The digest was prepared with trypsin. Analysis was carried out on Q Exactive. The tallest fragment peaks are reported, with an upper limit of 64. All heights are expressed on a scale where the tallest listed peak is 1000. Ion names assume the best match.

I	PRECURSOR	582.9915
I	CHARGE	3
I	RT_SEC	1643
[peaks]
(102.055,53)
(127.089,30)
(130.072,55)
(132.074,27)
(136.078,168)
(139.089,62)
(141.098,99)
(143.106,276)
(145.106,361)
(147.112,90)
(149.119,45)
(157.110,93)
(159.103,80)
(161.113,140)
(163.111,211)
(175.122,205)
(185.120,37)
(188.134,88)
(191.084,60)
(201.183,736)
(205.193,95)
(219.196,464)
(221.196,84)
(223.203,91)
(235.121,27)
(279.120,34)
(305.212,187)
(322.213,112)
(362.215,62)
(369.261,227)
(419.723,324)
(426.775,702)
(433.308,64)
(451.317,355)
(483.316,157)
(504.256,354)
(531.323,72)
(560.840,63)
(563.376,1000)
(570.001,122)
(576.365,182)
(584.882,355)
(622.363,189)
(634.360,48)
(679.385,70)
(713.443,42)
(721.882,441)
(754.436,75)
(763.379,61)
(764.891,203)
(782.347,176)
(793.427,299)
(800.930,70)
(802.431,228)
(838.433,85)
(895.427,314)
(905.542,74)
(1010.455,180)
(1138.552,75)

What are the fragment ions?
y1 +R at 175.122, y4 +NQS at 504.256, y6 +YD at 782.347, y7 +I at 895.427, y8 +D at 1010.455, b1++ +[+304.2054]-K[+304.2054] at 369.261, b2++ +D at 426.775, b3++ +I at 483.316, b5++ +YD at 622.363, b6++ +N at 679.385, y1-H2O at 157.110, Imm-Y at 136.078, tag ion at 305.212

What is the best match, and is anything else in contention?
[+304.2054]-K[+304.2054]DIYDNQSR (very high, 99%)

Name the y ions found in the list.
y1, y4, y6, y7 and y8.

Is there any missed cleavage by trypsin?
Number missed: 1, directly after K1.

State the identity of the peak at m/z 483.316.
m/z 483.316 represents b3++, namely the first 3 residues (KDI), charge 2+.